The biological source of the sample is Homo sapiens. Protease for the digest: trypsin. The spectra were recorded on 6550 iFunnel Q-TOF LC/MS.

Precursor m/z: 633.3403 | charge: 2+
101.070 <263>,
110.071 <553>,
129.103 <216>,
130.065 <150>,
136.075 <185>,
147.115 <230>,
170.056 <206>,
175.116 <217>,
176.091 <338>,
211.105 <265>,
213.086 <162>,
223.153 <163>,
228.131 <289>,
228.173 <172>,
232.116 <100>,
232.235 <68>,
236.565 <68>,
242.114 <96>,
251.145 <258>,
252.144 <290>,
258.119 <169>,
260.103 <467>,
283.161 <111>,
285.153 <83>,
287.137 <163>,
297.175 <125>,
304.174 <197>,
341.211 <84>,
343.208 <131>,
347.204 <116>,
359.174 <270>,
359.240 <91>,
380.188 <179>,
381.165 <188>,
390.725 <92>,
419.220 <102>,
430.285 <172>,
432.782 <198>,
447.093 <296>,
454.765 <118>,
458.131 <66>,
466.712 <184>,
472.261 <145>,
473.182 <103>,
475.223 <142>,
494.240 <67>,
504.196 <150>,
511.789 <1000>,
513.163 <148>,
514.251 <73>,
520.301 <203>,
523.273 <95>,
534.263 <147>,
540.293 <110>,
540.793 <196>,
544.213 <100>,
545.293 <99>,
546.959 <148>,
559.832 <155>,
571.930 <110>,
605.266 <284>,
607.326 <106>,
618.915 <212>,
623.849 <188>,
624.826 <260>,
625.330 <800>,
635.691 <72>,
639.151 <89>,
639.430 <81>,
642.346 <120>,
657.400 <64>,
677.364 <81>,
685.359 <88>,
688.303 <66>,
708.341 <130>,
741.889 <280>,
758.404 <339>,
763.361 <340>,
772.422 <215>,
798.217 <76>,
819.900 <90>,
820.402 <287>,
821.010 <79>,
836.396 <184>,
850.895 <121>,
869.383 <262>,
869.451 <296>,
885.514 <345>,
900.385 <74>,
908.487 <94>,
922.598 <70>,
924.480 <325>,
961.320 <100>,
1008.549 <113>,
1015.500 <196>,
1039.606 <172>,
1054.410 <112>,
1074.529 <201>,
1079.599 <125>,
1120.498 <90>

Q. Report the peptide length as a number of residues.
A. Residues: 11.

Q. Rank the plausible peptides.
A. WGHLDQVAALR, probability 0.99

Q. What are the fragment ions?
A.
m/z 101.070: Q immonium
m/z 110.071: H immonium
m/z 175.116: y1
m/z 359.240: y3
m/z 381.165: b3
m/z 430.285: y4
m/z 511.789: y9++
m/z 540.293: y10++
m/z 624.826: p-NH3++
m/z 657.400: y6
m/z 772.422: y7
m/z 836.396: b7
m/z 885.514: y8
m/z 1074.529: b10-NH3
m/z 1079.599: y10